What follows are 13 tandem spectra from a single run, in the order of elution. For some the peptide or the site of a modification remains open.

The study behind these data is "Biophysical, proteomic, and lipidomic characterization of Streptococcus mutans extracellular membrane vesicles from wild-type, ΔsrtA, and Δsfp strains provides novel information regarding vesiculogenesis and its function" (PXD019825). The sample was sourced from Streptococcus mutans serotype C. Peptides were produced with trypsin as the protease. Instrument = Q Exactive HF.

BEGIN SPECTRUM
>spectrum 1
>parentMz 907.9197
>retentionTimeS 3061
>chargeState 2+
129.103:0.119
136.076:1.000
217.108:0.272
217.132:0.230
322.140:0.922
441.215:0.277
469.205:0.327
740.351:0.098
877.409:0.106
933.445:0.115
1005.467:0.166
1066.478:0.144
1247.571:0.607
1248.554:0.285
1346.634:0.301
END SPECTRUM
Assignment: TGYFVGNAAGHSDKLDY
Estimated probability: 90%
Competing matches: none
Calculated monoisotopic mass: 1813.8271 Da
Peaks accounted for: 136.076: Imm-Y, 322.140: b3, 441.215: a4, 469.205: b4, 740.351: y6, 877.409: y7, 1005.467: y9, 1247.571: y12, 1346.634: y13

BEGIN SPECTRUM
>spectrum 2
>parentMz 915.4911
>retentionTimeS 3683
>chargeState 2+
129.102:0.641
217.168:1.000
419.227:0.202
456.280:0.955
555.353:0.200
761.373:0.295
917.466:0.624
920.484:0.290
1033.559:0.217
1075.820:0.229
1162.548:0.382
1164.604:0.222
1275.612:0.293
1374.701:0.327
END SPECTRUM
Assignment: VDKIVLNMGVGDAVSNAK
Estimated probability: 90%
Competing matches: none
Calculated monoisotopic mass: 1828.9717 Da
Peaks accounted for: 129.102: y1-H2O, 419.227: y4, 456.280: b4, 555.353: b5, 761.373: y8, 917.466: y10, 1162.548: y12, 1374.701: y14

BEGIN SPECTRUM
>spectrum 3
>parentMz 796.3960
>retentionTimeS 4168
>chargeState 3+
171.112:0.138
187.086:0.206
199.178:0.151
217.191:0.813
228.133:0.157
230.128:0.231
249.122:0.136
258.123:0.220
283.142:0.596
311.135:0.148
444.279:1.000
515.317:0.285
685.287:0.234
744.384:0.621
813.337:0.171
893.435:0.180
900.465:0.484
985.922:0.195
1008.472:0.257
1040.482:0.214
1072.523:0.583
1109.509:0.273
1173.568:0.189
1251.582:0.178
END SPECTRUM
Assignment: AWQNDGKIVAMTGDGVNDAPSLK
Estimated probability: 90%
Competing matches: none
Calculated monoisotopic mass: 2386.1587 Da
Peaks accounted for: 171.112: VA internal, 230.128: a2, 258.123: b2, 444.279: y4, 515.317: y5, 744.384: y7, 1072.523: y11, 1173.568: y12

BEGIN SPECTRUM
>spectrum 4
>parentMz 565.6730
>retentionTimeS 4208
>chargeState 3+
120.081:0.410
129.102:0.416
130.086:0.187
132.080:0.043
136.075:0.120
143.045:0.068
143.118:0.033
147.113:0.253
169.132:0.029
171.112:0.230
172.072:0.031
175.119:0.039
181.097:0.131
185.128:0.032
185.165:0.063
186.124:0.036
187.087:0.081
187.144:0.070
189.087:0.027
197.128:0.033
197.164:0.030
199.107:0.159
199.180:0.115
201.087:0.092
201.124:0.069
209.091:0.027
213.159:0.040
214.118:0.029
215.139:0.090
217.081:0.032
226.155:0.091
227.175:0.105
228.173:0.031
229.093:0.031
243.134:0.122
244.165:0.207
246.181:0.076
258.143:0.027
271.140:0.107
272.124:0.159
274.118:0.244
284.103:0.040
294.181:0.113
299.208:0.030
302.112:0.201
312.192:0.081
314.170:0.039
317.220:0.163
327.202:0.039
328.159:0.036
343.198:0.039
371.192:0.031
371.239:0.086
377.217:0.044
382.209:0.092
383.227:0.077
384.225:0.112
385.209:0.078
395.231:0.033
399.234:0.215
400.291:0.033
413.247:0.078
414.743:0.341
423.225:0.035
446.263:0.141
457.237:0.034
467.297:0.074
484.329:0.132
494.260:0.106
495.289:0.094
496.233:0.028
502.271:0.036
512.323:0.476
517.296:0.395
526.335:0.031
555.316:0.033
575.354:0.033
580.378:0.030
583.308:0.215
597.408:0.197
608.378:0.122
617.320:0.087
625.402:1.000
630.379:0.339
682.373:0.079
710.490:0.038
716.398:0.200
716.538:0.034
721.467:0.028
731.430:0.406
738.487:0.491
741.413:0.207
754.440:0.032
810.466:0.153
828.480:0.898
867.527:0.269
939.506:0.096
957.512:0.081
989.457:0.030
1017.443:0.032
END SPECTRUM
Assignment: KGNVILLEPTIAEAVK
Estimated probability: 99%
Competing matches: none
Calculated monoisotopic mass: 1693.9978 Da
Peaks accounted for: 129.102: y1-H2O, 130.086: y1-NH3, 143.118: AV-CO internal, 147.113: y1, 171.112: AV internal, 172.072: GN internal, 181.097: PT-H2O internal, 185.128: IA internal, 185.165: VI-CO internal, 186.124: b2, 187.144: TI-CO internal, 197.128: TI-H2O internal, 199.107: PT internal, 199.180: IL-CO internal, 201.087: AE internal, 213.159: VI internal, 214.118: NV internal, 215.139: TI internal, 227.175: IL internal, 228.173: y2-H2O, 243.134: LE internal, 246.181: y2, 271.140: GNV internal, 272.124: AEA internal, 294.181: PTI-H2O internal, 299.208: y3-H2O, 312.192: PTI internal, 314.170: IAE internal, 317.220: y3, 327.202: NVI internal, 371.192: AEAV internal, 371.239: a4, 382.209: b4-NH3, 383.227: PTIA internal, 384.225: GNVI internal, 385.209: IAEA internal, 399.234: b4, 414.743: y8++, 446.263: y4, 495.289: b5-NH3, 512.323: b5, 517.296: y5, 583.308: PTIAEA internal, 597.408: a6, 608.378: b6-NH3, 625.402: b6, 630.379: y6, 710.490: a7, 721.467: b7-NH3, 731.430: y7, 738.487: b7, 810.466: y8-H2O, 828.480: y8, 867.527: b8, 939.506: y9-H2O, 957.512: y9

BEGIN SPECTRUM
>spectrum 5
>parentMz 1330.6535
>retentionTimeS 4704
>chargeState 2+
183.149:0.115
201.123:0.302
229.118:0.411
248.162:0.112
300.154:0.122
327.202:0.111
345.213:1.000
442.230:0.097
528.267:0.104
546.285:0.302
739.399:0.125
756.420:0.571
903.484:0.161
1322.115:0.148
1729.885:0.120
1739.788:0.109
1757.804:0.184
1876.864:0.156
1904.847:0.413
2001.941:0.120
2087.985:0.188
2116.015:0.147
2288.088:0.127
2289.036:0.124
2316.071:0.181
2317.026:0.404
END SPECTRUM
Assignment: EVVEAMC[Carbamidomethyl]ENTERPVIFPISNPTK
Estimated probability: 90%
Competing matches: none
Calculated monoisotopic mass: 2659.2986 Da
Peaks accounted for: 201.123: a2, 229.118: b2, 248.162: y2, 300.154: VEA internal, 327.202: y3-H2O, 345.213: y3, 442.230: y4-NH3, 528.267: b5, 546.285: y5, 739.399: y7-NH3, 756.420: y7, 903.484: y8, 1739.788: b15-H2O, 1757.804: b15, 2001.941: b17, 2116.015: y18-NH3, 2288.088: a20, 2316.071: b20

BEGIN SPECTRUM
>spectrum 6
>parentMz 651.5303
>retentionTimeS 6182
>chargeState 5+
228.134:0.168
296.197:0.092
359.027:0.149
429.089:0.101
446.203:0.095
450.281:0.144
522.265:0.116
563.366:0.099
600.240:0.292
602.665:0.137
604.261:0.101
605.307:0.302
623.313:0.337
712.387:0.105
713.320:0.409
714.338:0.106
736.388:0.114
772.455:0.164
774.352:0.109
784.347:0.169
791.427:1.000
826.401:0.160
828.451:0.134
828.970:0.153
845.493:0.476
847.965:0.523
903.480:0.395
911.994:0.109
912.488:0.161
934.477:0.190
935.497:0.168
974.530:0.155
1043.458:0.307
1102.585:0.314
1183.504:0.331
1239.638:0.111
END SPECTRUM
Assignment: DAFEHILC[Carbamidomethyl]GASMVQIGTALHQEGPQIFKR
Estimated probability: 99%
Competing matches: none
Calculated monoisotopic mass: 3252.6172 Da
Peaks accounted for: 228.134: VQ internal, 446.203: SMVQ internal, 450.281: y3, 563.366: y4, 600.240: b5, 712.387: y12++, 713.320: b6, 791.427: y14++, 826.401: b7, 828.451: y7-NH3, 845.493: y7, 847.965: y15++, 903.480: y16-NH3++, 911.994: y16++, 912.488: y16++ 13C, 974.530: y8, 1043.458: b9, 1102.585: y9, 1183.504: b11-H2O, 1239.638: y10

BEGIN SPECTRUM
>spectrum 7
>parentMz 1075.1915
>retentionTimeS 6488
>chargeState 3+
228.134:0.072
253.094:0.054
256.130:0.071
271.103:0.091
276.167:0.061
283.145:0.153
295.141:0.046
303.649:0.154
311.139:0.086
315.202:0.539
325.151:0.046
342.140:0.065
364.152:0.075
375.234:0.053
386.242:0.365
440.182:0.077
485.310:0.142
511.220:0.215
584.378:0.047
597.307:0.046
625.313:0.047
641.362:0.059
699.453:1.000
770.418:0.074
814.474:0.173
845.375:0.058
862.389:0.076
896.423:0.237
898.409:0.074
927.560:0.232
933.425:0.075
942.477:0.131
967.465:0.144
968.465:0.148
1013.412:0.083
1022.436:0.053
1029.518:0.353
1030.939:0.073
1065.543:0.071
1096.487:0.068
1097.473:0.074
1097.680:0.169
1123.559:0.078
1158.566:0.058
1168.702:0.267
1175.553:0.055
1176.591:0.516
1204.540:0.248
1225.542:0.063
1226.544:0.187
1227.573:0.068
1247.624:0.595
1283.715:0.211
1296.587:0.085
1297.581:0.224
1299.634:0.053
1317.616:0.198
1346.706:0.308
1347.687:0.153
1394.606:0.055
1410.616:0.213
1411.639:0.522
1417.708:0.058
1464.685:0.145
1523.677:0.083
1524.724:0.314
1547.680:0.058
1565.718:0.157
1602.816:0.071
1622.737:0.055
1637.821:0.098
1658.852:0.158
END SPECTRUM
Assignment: AAEKAGLEGFDDIFTGPSAVAFSNEDVVAPAK
Estimated probability: 90%
Competing matches: none
Calculated monoisotopic mass: 3222.5721 Da
Peaks accounted for: 256.130: b6-NH3++, 315.202: y3, 386.242: y4, 485.310: y5, 584.378: y6, 641.362: b7, 770.418: b8, 942.477: y9, 1029.518: y10, 1158.566: y11-H2O, 1176.591: y11, 1204.540: b12, 1227.573: y24++, 1247.624: y12, 1299.634: b13-H2O, 1317.616: b13, 1346.706: y13, 1417.708: y14, 1464.685: b14, 1565.718: b15, 1658.852: y17
Probably mixed in: FYEALINAEEAPFNSFER, 2+, precursor 1074.01. Ions: 311.139: b2, 440.182: b3, 511.220: b4, 896.423: y7, 967.465: y8, 1225.542: y10, 1296.587: y11, 1410.616: y12

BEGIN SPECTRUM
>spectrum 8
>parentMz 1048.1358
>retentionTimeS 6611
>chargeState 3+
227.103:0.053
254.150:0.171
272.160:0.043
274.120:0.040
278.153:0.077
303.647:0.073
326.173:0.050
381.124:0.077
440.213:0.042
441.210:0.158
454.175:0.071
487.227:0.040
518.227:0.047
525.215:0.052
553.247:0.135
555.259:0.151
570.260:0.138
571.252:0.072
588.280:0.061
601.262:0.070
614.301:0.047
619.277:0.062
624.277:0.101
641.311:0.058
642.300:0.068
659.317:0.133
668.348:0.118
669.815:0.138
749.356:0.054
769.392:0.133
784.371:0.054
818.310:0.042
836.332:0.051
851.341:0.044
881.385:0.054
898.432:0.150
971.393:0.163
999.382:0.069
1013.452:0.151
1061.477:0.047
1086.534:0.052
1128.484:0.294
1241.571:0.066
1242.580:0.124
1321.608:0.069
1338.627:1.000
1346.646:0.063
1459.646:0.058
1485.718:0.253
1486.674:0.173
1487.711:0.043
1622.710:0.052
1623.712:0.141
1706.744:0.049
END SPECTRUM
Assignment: ATVANMAPEYGATC[Carbamidomethyl]GYFPIDDETLNYMK
Estimated probability: 99%
Competing matches: none
Calculated monoisotopic mass: 3141.3770 Da
Peaks accounted for: 227.103: PE internal, 254.150: b3-H2O, 272.160: b3, 278.153: y2, 326.173: PID internal, 381.124: C[Carbamidomethyl]GY internal, 440.213: b5-NH3, 518.227: PEYGA internal, 555.259: y4, 571.252: b6-NH3, 588.280: b6, 641.311: b7-H2O, 659.317: b7, 668.348: y5, 669.815: y11++, 769.392: y6, 898.432: y7, 1013.452: y8, 1128.484: y9, 1241.571: y10, 1338.627: y11

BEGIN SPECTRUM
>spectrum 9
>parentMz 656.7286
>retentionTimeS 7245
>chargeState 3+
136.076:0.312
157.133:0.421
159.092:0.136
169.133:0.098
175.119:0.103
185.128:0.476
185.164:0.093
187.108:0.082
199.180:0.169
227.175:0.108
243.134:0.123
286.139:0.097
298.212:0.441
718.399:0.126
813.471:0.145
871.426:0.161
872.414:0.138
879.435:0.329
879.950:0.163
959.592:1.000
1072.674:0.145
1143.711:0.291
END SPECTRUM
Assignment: LALLEADVALPVVKEFIK
Estimated probability: 90%
Competing matches: none
Calculated monoisotopic mass: 1967.1707 Da
Peaks accounted for: 157.133: a2, 185.128: b2, 199.180: LL-CO internal, 227.175: LL internal, 243.134: LE internal, 286.139: ADV internal, 298.212: b3, 959.592: y8, 1072.674: y9, 1143.711: y10

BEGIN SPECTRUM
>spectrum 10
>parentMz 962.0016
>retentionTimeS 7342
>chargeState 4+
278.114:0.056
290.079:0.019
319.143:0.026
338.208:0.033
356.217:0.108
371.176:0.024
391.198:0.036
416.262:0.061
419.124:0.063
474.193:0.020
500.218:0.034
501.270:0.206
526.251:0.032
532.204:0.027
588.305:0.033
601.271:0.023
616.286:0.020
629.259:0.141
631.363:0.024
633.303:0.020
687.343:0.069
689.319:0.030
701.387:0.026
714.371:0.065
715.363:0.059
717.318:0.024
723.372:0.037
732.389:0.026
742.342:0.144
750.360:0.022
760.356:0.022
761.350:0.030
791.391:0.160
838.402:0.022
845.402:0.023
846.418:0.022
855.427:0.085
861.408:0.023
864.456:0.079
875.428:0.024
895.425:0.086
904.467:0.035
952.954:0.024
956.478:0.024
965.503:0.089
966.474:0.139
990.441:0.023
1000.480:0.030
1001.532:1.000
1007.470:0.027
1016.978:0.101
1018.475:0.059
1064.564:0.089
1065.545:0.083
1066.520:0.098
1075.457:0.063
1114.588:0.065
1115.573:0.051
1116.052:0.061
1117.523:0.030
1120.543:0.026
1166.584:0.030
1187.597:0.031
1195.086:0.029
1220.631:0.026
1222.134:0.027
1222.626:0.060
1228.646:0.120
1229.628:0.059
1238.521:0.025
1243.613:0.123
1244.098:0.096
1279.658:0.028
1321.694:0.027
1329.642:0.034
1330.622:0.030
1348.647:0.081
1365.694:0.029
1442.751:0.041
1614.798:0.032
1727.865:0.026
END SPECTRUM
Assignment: EILYNVDNGVATLTLNRPEVSNGFNIPIC[Carbamidomethyl]EEILK
Estimated probability: 90%
Competing matches: none
Calculated monoisotopic mass: 3843.9717 Da
Peaks accounted for: 338.208: b3-H2O, 356.217: b3, 371.176: PIC[Carbamidomethyl] internal, 391.198: LYN internal, 419.124: C[Carbamidomethyl]EE internal, 500.218: PIC[Carbamidomethyl]E internal, 501.270: y8++, 532.204: IC[Carbamidomethyl]EE internal, 616.286: b5-NH3, 629.259: PIC[Carbamidomethyl]EE internal, 631.363: y5, 714.371: b6-H2O, 715.363: b6-NH3, 732.389: b6, 742.342: PIC[Carbamidomethyl]EEI internal, 791.391: y6, 904.467: y7, 1000.480: b9-H2O, 1001.532: y8, 1018.475: b9, 1222.134: y21++, 1222.626: y21++ 13C, 1228.646: y10, 1442.751: y26++, 1727.865: b31-H2O++

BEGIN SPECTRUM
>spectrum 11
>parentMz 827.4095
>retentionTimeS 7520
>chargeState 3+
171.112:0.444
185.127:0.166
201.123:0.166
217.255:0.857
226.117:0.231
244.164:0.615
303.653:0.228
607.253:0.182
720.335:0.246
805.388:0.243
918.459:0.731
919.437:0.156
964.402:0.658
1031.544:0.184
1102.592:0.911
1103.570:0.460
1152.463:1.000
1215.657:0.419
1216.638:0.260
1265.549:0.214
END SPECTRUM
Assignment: YRELQDIIAILGMDELSDEEK
Estimated probability: 90%
Competing matches: none
Calculated monoisotopic mass: 2479.2152 Da
Peaks accounted for: 171.112: LG internal, 185.127: IA internal, 201.123: LS internal, 607.253: y5, 720.335: y6, 918.459: b7, 964.402: y8, 1031.544: b8, 1102.592: b9, 1152.463: y10, 1215.657: b10, 1265.549: y11

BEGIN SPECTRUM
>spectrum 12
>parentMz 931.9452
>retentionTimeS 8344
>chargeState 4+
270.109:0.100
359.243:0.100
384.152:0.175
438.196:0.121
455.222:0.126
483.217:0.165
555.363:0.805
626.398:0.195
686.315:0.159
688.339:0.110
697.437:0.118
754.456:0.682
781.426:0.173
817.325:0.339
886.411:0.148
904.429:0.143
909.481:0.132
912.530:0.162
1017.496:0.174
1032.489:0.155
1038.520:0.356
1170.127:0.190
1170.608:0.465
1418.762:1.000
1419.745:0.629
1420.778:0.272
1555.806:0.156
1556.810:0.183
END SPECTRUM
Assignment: AAEESEEALTEALTGADMVFITAGM[Oxidation]GGGSGTGAAPVIAR
Estimated probability: 30%
Competing matches: AAEESEEALTEALTGADM[Oxidation]VFITAGMGGGSGTGAAPVIAR - 25%
Peaks accounted for, taking the likeliest candidate: 359.243: y3, 555.363: y5, 626.398: y6, 697.437: y7, 754.456: y8, 817.325: b8, 912.530: y10, 1170.608: y14

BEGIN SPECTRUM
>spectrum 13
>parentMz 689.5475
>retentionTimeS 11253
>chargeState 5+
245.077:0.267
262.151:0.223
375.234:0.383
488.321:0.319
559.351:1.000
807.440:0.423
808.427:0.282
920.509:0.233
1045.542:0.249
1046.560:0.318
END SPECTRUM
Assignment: LNHVETLILDEADEMLNMGFLEDIEAIISR
Estimated probability: 60%
Competing matches: none
Peaks accounted for: 245.077: DE internal, 262.151: y2, 375.234: y3, 488.321: y4, 559.351: y5, 807.440: b7, 920.509: b8, 1045.542: y9